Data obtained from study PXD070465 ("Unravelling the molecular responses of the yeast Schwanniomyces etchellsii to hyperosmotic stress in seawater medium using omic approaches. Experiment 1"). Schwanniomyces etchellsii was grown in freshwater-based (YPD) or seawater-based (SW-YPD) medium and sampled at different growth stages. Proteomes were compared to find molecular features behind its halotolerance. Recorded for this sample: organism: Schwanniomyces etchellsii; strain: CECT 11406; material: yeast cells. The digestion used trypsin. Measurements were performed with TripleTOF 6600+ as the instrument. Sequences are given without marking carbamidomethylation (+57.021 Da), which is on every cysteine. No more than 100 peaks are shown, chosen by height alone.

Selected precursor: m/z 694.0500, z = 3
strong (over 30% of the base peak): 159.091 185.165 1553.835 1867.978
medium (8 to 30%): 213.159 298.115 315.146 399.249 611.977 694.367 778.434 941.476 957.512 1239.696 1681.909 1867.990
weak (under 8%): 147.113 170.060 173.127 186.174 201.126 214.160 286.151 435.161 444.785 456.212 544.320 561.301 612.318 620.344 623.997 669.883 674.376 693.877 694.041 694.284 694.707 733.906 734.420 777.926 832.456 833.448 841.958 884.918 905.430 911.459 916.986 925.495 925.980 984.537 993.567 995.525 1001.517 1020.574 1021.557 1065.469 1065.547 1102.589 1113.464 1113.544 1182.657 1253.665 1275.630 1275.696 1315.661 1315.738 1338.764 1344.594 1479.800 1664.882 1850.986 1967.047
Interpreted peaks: 147.113 = y1; 561.301 = y6; 674.376 = y7; 957.512 = y9; 1182.657 = y11; 1239.696 = y12; 620.344 = y12 2+; 1338.764 = y13; 669.883 = y13 2+; 733.906 = y14 2+; 1553.835 = y15; 1681.909 = y16; 1867.978 = y17; 1967.047 = y18; 213.159 = b2; 995.525 = b9; 201.126 = y2-NH3; 1664.882 = y16-NH3; 832.456 = y16-H2O 2+; 1850.986 = y17-NH3; 925.495 = y17-H2O 2+; 925.980 = y17-NH3 2+; 185.165 = a2; 315.146 = int. WQ; 159.091 = immonium W
Call: LVWQSQVGPKPWLGGQTAK
Conf.: very strong, 99%
Alternative assignments: n/a
Modified residues: none | Mass error: +0.8 ppm | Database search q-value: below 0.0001 | Residues whose order the peaks leave open: P11-W12, G14-A18